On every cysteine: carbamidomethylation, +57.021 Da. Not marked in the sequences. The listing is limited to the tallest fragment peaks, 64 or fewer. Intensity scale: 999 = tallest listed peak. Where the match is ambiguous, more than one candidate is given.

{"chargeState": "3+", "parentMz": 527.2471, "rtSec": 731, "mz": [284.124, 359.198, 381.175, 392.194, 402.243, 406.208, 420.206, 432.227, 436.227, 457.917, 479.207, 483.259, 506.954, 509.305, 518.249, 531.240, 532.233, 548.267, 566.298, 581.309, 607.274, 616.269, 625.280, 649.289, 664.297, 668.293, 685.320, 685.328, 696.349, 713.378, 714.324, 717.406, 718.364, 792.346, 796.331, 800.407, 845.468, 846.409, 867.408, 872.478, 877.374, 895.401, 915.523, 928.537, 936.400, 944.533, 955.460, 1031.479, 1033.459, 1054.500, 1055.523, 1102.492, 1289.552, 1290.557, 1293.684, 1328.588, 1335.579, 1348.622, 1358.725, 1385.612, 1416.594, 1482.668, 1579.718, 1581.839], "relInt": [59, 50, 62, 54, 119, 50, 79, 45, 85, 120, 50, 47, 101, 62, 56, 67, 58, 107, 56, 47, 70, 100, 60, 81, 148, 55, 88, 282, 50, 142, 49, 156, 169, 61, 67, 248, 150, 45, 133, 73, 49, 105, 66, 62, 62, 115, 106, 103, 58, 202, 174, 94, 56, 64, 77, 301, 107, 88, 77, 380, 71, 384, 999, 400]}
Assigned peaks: [(284.124, "int. GPE"), (381.175, "int. PGPE"), (420.206, "y4"), (531.240, "y5-NH3"), (548.267, "y5"), (607.274, "y11-H2O^2"), (616.269, "y11^2"), (668.293, "y6-NH3"), (685.328, "y6"), (796.331, "b8"), (867.408, "a9"), (877.374, "b9-H2O"), (895.401, "b9"), (1102.492, "y10"), (1289.552, "b12"), (1290.557, "b12+i"), (1328.588, "y12"), (1385.612, "y13"), (1416.594, "b14-NH3"), (1482.668, "y14"), (1579.718, "precursor")]
Suggested sequence: PPGPEACSVHQEGSK - 99%
Monoisotopic mass: 1578.7097 Da | Bond coverage: 10 of 14 | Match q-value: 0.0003 | From protein: LIM domain and actin-binding protein 1 (Lima1, Q9ERG0) | Species: Mus musculus | Precursor neutral mass: 1578.719 Da | Residues whose order the peaks leave open: A6-S8, G13-K15

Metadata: The sample was prepared from Mus musculus. The peptides come from proteins digested with trypsin. Mass spectrometer: Q Exactive HF. Fragmentation method: CID.